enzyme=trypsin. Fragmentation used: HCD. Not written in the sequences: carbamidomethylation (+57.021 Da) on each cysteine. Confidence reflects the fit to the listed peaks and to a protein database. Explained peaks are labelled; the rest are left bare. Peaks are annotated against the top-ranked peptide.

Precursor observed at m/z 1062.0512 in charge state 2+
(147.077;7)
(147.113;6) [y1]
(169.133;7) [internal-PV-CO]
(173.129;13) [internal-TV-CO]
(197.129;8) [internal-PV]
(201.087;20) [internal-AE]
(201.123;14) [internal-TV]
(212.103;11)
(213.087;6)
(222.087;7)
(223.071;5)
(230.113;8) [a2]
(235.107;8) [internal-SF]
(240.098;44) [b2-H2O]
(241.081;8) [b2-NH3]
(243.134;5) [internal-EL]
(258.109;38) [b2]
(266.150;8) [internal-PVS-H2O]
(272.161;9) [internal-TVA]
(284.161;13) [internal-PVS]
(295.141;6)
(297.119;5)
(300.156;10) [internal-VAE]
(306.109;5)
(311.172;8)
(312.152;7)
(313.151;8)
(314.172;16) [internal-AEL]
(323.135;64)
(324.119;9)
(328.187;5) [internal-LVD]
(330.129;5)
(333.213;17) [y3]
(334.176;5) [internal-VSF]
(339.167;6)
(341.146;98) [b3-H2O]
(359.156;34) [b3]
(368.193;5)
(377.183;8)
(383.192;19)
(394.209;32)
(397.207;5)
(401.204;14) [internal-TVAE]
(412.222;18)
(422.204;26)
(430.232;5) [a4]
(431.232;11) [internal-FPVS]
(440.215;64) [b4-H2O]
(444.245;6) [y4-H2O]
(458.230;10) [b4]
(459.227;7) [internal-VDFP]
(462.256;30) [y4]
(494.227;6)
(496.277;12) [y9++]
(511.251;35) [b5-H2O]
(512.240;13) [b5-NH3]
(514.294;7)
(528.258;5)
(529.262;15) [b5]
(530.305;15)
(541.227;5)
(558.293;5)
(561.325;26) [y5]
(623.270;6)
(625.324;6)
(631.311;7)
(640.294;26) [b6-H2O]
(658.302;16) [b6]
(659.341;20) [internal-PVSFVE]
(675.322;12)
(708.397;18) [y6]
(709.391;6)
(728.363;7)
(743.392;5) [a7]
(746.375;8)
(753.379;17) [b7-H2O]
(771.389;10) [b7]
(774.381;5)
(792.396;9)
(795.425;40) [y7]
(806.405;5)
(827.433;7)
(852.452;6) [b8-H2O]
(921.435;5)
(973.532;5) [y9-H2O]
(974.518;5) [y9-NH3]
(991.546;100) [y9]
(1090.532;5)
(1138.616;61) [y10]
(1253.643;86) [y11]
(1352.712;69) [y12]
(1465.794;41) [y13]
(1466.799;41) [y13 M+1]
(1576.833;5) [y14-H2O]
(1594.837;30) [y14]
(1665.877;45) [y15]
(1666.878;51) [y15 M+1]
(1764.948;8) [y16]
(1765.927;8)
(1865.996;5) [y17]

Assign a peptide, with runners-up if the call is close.
EQTVAELVDFPVSFVESVK
ID confidence: almost certain

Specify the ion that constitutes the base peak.
That's y9 at m/z 991.546, in other words the last 9 residues (PVSFVESVK), charge 1+.

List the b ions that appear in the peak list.
b2, b3, b4, b5, b6 and b7.